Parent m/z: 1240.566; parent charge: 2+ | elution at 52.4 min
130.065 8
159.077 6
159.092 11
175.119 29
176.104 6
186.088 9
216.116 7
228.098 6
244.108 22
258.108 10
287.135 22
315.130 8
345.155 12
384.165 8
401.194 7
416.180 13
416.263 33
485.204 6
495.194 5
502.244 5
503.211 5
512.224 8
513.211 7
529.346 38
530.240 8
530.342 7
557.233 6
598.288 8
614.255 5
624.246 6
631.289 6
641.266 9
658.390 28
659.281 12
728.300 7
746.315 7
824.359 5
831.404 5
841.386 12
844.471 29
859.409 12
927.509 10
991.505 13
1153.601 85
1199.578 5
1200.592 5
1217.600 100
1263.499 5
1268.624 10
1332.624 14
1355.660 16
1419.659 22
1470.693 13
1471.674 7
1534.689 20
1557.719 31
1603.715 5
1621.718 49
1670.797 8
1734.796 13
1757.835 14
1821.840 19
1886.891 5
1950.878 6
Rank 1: GWTGQESLSDSDPEM(ox)WELLQR (confidence 90%)
Modifications: oxidation on M15 | Elemental formula: C106H158N28O39S | Bonds covered: 16 of 20 | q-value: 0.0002 | Organism: Homo sapiens | Neutral mass: 2479.117 Da | Residues whose order the peaks leave open: G1-W2, G4-Q5, P13-E14, L19-Q20
Annotation: {"y1": 175.119, "y3": 416.263, "y4": 529.346, "y5": 658.390, "y6": 844.471, "y7": 991.505, "y9": 1217.600, "y10": 1332.624, "y11": 1419.659, "y12": 1534.689, "y13": 1621.718, "y14": 1734.796, "y15": 1821.840, "y16": 1950.878, "b2": 244.108, "b3": 345.155, "b5": 530.240, "b6": 659.281, "b7": 746.315, "b12": 1263.499, "y7-CH4SO": 927.509, "y9-CH4SO": 1153.601, "y9-H2O": 1199.578, "y10-CH4SO": 1268.624, "y11-CH4SO": 1355.660, "y12-CH4SO": 1470.693, "y13-CH4SO": 1557.719, "y13-H2O": 1603.715, "y14-CH4SO": 1670.797, "y15-CH4SO": 1757.835, "y16-CH4SO": 1886.891, "b4-H2O": 384.165, "b5-H2O": 512.224, "b5-NH3": 513.211, "b6-H2O": 641.266, "b7-H2O": 728.300, "b8-H2O": 841.386, "a2": 216.116, "a5": 502.244, "a6": 631.289, "internal-TG": 159.077, "internal-GQ": 186.088, "internal-QE": 258.108, "internal-TGQ": 287.135, "internal-GQE": 315.130, "internal-TGQE": 416.180, "imm W": 159.092, "y9-H2O 13C": 1200.592}

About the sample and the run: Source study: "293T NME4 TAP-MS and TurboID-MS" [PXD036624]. Organism: Homo sapiens. Conditions of this sample: strain: HEK293T; material: cells; treatment: bait: NME4. The peptides result from digestion with trypsin. Recorded with HCD fragmentation (instrument: Q Exactive HF).